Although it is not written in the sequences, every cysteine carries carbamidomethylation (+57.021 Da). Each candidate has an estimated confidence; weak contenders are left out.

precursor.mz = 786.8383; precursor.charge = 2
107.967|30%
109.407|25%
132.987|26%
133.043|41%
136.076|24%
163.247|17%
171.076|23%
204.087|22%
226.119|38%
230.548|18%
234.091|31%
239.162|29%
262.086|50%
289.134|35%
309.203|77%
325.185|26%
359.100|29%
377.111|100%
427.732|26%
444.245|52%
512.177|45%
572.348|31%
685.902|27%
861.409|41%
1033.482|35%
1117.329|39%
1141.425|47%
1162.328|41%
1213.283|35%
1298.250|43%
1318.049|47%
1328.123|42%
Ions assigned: y4 444.245, y5 +K 572.348, y7 +EC 861.409, y9 +TA 1033.482, b2 +CT 262.086, b3 +D 377.111, b3-H2O 359.100, a1 133.043, a2 234.091, internal-PQV 325.185, Y immonium 136.076
First choice: CTDYTAECKPQVT
Chance of being right: 0.99
Monoisotopic mass: 1571.6596 Da
Intensity explained: 39%
Cleavages seen: 6 of 12
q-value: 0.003
Protein: Vitronectin (VTN, P04004)
Species: Homo sapiens
Measured neutral mass: 1571.662 Da
Residues the ladder does not order: C1-T2, T5-A6, E7-C8, P10-T13

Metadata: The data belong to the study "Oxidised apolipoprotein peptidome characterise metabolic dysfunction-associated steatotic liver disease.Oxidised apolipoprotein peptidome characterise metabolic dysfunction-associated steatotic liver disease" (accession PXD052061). The sample originates from Homo sapiens. Conditions of this sample: material: serum. Undigested sample; no protease applied. MS used: Q Exactive.